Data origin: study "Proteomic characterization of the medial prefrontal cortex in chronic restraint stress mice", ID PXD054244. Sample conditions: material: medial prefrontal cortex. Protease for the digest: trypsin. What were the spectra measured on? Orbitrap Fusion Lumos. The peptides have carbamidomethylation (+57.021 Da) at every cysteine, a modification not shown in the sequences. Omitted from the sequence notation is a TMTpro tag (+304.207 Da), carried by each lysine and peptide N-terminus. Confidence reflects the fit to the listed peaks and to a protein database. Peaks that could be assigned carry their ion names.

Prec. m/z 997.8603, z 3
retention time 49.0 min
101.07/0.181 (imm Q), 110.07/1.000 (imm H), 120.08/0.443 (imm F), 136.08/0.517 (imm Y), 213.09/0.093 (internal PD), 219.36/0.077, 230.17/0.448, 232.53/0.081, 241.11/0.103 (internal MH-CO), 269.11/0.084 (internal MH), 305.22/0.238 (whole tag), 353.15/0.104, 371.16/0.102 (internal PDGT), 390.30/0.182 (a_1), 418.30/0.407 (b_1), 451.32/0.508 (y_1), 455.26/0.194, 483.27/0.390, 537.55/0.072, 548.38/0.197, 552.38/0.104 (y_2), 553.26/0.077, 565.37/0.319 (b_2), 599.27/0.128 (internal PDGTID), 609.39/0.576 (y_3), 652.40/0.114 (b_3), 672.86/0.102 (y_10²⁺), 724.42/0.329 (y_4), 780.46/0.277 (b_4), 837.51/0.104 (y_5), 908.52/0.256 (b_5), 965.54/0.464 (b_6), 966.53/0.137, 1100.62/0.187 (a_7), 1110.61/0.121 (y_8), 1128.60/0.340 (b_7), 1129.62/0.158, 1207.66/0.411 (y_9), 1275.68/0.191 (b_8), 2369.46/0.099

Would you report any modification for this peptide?
Modifications to report: none.

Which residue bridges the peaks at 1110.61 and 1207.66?
Delta = 97.05; match: proline (P) (residue mass 97.05).

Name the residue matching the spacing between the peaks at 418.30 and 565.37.
The gap comes to 147.07. The residue that fits is phenylalanine (F), residue mass 147.07.

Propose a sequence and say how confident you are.
LFSQQGYFLQMHPDGTIDGTK
Assignment confidence: confident
Other contenders: n/a

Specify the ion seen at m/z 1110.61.
At m/z 1110.61 the ion is y_8, which denotes the last 8 residues (DGTIDGTK), charge 1+.

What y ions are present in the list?
y1, y2, y3, y4, y5, y8, y9 and y10.